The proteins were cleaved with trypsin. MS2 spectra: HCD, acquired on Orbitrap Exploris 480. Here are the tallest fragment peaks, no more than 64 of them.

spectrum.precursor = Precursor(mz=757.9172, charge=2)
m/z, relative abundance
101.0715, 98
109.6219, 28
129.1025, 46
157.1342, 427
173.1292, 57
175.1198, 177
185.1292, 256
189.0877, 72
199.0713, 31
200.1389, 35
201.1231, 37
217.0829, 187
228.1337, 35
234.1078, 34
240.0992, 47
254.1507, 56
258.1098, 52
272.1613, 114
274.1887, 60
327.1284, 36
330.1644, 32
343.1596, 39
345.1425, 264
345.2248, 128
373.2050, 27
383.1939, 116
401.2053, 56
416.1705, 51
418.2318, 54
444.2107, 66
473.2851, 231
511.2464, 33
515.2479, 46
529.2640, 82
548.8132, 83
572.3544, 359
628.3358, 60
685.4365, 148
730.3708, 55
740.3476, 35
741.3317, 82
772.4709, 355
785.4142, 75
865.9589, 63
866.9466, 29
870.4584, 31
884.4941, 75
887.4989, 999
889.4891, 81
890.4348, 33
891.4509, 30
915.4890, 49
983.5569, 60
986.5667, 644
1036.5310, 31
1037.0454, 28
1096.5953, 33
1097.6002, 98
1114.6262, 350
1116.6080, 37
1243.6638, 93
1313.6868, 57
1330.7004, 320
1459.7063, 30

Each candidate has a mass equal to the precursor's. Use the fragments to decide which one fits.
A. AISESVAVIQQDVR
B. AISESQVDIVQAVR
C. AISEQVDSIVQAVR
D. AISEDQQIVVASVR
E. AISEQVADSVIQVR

Answer: C
The b and y ions that match come to 8 for A, 12 for B, 17 for C, 8 for D and 12 for E.

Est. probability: 0.99
Identified fragments:
101.07: immonium Q
157.13: a2
173.13: int. IS-CO
175.12: y1
185.13: b2
189.09: int. SE-CO
199.07: int. SE-H2O
200.14: int. QV-CO
201.12: int. IS
217.08: int. SE
228.13: int. QV
240.10: int. EQ-H2O
254.15: b3-H2O
258.11: int. EQ
272.16: b3
274.19: y2
327.13: int. SEQ-H2O
330.16: int. ISE
345.14: int. SEQ
345.22: y3
383.19: b4-H2O
401.21: b4
444.21: int. SEQV
473.29: y4
529.26: b5
548.81: y10-H2O++
572.35: y5
628.34: b6
685.44: y6
772.47: y7
887.50: y8
986.57: y9
1097.60: y10-NH3
1114.63: y10
1243.66: y11
1313.69: y12-NH3
1330.70: y12